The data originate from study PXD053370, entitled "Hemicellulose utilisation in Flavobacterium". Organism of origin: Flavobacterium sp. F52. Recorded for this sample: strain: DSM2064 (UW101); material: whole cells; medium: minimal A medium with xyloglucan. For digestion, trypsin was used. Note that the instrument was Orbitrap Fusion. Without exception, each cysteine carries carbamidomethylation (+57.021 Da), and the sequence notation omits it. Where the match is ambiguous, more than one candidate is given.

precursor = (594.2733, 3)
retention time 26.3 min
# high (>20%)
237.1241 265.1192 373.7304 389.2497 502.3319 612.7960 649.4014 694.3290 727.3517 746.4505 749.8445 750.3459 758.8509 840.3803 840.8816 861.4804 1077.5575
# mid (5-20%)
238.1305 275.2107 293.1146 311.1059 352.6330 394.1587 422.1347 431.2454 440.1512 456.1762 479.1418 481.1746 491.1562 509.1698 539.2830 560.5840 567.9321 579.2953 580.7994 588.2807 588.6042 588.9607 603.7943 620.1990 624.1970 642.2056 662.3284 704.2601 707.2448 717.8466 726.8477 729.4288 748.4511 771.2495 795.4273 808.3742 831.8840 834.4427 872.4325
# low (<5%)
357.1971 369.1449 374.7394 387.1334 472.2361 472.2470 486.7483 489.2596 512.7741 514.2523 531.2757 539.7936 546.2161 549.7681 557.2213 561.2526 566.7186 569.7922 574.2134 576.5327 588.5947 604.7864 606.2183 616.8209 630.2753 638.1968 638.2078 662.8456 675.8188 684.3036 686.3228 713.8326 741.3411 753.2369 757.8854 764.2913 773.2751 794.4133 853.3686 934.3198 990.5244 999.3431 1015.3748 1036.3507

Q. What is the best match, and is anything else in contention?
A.
- TYEYM[Oxidation]SEDPFLNKK, probability 99%

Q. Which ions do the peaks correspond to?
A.
ion	m/z
a2	237.1241
b2	265.1192
y2	275.2107
YE internal	293.1146
YM[Oxidation] internal	311.1059
y6^2	373.7304
y3	389.2497
b3	394.1587
y7^2	431.2454
YEY internal	456.1762
M[Oxidation]SED internal	479.1418
y4	502.3319
y9^2	539.2830
b4	557.2213
y10-CH4SO^2	580.7994
parent-NH3^3	588.5947
y10-H2O^2	603.7943
y10^2	612.7960
y5	649.4014
y11-CH4SO^2	662.3284
y11^2	694.3290
b5	704.2601
y12-CH4SO^2	726.8477
y6-NH3	729.4288
y6	746.4505
y12-H2O^2	749.8445
y12-NH3^2	750.3459
y12^2	758.8509
b6-H2O	773.2751
y13-NH3^2	831.8840
y13^2	840.3803
y13^2 M+1	840.8816
y7	861.4804
y8	990.5244
y9	1077.5575

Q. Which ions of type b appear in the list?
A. b2, b3, b4 and b5.

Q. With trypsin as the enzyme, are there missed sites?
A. The count is 1, after K13.

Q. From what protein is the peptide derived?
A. Glycoside hydrolase family 3 protein (NU08_1758, A0A444W0M0, Flavobacterium anhuiense), residues 166 to 179 (not unique: other genes encoding it, 2).